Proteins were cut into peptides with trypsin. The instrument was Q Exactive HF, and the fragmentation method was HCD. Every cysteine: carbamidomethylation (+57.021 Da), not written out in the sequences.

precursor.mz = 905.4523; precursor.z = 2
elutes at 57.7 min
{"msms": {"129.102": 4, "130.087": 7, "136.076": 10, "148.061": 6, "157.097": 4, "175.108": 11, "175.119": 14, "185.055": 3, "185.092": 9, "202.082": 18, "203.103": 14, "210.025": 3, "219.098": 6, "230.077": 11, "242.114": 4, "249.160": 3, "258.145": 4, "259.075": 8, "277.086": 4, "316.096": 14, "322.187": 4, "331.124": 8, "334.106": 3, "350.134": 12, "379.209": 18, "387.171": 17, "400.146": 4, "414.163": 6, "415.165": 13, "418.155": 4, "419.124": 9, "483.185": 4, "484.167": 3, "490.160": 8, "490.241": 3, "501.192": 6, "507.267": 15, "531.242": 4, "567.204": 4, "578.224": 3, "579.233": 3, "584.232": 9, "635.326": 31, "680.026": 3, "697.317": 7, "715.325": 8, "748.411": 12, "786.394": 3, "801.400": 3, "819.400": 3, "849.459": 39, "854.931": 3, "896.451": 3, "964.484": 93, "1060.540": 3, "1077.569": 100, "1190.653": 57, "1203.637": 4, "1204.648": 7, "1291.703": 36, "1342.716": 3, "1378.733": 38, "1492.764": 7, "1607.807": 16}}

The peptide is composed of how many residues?
It has 16 residues.

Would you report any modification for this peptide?
Yes, it is modified: deamidation on N3.

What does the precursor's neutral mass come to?
Neutral mass = 2 × (m/z − 1.00728) = 1808.890 Da.

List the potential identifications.
TTN(deam)NSTLLDTIQQGFR
Conf.: 0.95
Next best: TTNN(deam)STLLDTIQQGFR, probability 0.05
Positional isomers that this scan does not fully resolve.

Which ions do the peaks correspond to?
175.119: y1
322.187: y2
379.209: y3
507.267: y4
635.326: y5
748.411: y6
849.459: y7
964.484: y8
1077.569: y9
1190.653: y10
1291.703: y11
1378.733: y12
1492.764: y13
1607.807: y14
854.931: y15^2
203.103: b2
490.241: y4-NH3
1060.540: y9-NH3
185.092: b2-H2O
414.163: b4-H2O
501.192: b5-H2O
715.325: b7-H2O
175.108: a2
896.451: parent-H2O^2
202.082: internal NS
230.077: internal N(deam)N
331.124: internal TN(deam)N
418.155: internal TN(deam)NS

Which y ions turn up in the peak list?
y1, y2, y3, y4, y5, y6, y7, y8, y9, y10, y11, y12, y13, y14 and y15.

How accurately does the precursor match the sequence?
Computed m/z 905.4525, giving -0.2 ppm error.

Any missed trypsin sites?
Count: 0.